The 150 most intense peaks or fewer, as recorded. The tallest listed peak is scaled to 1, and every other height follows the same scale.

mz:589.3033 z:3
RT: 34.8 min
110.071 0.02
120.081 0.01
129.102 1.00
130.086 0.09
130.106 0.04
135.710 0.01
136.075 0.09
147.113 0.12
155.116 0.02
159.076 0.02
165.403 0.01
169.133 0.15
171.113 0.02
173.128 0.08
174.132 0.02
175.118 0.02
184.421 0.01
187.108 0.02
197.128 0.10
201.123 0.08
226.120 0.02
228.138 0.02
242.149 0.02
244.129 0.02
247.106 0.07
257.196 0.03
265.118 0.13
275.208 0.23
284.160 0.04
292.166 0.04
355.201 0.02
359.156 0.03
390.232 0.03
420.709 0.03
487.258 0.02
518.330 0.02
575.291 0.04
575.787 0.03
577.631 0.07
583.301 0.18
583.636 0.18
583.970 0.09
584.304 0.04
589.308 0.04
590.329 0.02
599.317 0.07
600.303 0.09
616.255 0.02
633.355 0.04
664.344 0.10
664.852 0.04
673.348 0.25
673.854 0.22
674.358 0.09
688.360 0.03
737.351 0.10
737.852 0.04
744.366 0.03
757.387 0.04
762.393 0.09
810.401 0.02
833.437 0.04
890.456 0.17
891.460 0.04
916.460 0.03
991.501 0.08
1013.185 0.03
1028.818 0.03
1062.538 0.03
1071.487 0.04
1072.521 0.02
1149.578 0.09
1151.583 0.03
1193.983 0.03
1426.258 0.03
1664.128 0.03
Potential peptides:
- EYKPVSATGAEDKDKK [0.99]
Modified residues: none
Elemental formula: C76H124N20O28
Calculated monoisotopic mass: 1764.8894 Da
Bonds covered: 12 of 15
Observed mass: 1764.888 Da
Annotation: 129.102 y1-H2O | 130.086 y1-NH3 | 130.106 y1-H2O 13C | 136.075 immonium Y | 147.113 y1 | 159.076 SA internal | 169.133 PV-CO internal | 187.108 y3-NH3^2 | 197.128 PV internal | 244.129 DK internal | 257.196 y2-H2O | 265.118 a2 | 275.208 y2 | 284.160 PVS internal | 292.166 YK internal | 359.156 DKD internal | 390.232 y3 | 487.258 y9-H2O^2 | 518.330 y4 | 575.291 y11^2 | 583.301 parent-H2O^3 | 583.636 parent-H2O^3 13C | 583.970 parent-H2O^3 13C2 | 584.304 parent-H2O^3 13C3 | 599.317 b5-H2O | 600.303 b5-NH3 | 633.355 y5 | 664.344 y13-H2O^2 | 664.852 y13-H2O^2 13C | 673.348 y13^2 | 673.854 y13^2 13C | 674.358 y13^2 13C2 | 737.351 b14-H2O^2 | 737.852 b14-H2O^2 13C | 757.387 b7-H2O | 762.393 y6 | 810.401 b15^2 | 833.437 y7 | 890.456 y8 | 891.460 y8 13C | 991.501 y9 | 1062.538 y10 | 1149.578 y11

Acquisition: The origin of the sample is Homo sapiens. MS2 fragmentation method: HCD.